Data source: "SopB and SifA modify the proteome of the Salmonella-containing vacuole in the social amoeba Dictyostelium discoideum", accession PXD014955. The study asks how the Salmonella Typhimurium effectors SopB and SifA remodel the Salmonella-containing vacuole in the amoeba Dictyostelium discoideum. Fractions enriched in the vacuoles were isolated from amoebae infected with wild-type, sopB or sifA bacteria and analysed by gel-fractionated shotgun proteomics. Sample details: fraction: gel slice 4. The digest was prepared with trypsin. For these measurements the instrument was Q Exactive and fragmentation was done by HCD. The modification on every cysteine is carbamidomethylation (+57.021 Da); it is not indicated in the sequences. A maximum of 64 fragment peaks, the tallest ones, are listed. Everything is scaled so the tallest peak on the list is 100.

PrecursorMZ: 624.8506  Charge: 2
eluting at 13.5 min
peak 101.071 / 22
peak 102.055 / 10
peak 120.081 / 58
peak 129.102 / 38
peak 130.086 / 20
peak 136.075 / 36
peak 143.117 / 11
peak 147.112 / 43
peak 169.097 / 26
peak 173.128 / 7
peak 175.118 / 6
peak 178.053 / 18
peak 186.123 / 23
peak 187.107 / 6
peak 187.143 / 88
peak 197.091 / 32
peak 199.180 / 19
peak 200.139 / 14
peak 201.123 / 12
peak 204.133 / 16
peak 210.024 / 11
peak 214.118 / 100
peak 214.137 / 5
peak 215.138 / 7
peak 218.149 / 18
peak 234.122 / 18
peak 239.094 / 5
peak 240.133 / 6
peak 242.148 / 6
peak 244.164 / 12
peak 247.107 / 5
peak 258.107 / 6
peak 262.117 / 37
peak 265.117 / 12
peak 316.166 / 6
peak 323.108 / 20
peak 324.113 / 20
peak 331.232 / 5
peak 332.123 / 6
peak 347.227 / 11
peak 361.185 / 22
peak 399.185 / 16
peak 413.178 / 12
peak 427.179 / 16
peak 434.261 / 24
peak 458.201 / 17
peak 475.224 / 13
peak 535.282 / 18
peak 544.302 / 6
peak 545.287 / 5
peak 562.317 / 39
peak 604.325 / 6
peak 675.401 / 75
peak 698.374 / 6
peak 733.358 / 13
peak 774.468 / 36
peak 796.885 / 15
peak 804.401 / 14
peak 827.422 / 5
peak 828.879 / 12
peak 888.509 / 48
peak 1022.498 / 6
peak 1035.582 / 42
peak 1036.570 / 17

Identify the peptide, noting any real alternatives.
{"VNFNVIQSTVK": "99%"}

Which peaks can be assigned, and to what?
Imm-Q = 101.071, Imm-F = 120.081, y1-H2O+ = 129.102, y1-NH3+ = 130.086, y1+ = 147.112, TV-CO internal = 173.128, a2+ = 186.123, b2-NH3+ = 197.091, TV internal = 201.123, b2+ = 214.118, NF-CO internal = 234.122, IQ internal = 242.148, NF internal = 262.117, y3+ = 347.227, b3+ = 361.185, y4+ = 434.261, b4-NH3+ = 458.201, b4+ = 475.224, y5-H2O+ = 544.302, y5-NH3+ = 545.287, y5+ = 562.317, y6+ = 675.401, y7+ = 774.468, y8+ = 888.509, y9+ = 1035.582

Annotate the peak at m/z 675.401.
m/z 675.401 = y6+; the last 6 residues (IQSTVK), charge 1+.